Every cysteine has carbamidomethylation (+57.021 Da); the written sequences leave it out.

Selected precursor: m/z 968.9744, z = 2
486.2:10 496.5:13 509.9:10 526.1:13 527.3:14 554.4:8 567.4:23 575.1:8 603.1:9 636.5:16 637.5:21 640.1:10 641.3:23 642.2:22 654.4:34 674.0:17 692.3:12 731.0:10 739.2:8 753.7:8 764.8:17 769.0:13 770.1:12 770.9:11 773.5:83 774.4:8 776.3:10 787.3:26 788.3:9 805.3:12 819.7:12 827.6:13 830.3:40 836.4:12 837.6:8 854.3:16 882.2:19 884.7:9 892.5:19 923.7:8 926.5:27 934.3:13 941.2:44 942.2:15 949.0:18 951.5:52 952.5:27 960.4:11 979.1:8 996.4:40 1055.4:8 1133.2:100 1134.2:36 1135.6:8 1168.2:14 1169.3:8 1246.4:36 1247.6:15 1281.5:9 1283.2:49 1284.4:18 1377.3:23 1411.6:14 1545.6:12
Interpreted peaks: {"y4": 526.1, "y5": 654.4, "y6": 769.0, "y7": 882.2, "y8": 996.4, "y9": 1133.2, "y9^2": 567.4, "y10": 1246.4, "y11": 1377.3, "y13": 1545.6, "y13^2": 773.5, "y14^2": 830.3, "b8": 941.2, "b9": 1055.4, "b10": 1168.2, "b11": 1283.2, "b12": 1411.6, "y8-17": 979.1, "b6-17": 674.0, "a7": 776.3, "b8+i": 942.2, "y9+i": 1134.2, "b10+i": 1169.3, "y10+i": 1247.6}
First choice: YNNPAMLHNIDQEMLK(+6)
Conf.: 99%
Runners-up: none
Molecular formula: C77[13C]6H131N23O26S2; Precursor error: +3.3 ppm; Intensity explained: 54%; Protein: COP9 signalosome complex subunit 3 (Cops3, O88543); Position in protein: 367-382; Taxon: Mus musculus; Order not shown by the fragments: Y1-N2, P4-A5, E13-K16

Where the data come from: Sample origin: Mus musculus. The sample: strain: TtT/GF; material: cultured cells; silac mix: vehicle (light) and SB431542 TGFβ receptor I inhibitor (heavy); fraction: fraction 9. Proteins were subjected to digestion with trypsin. Instrument | LTQ Orbitrap. Fragment m/z values are accurate only to about 0.5.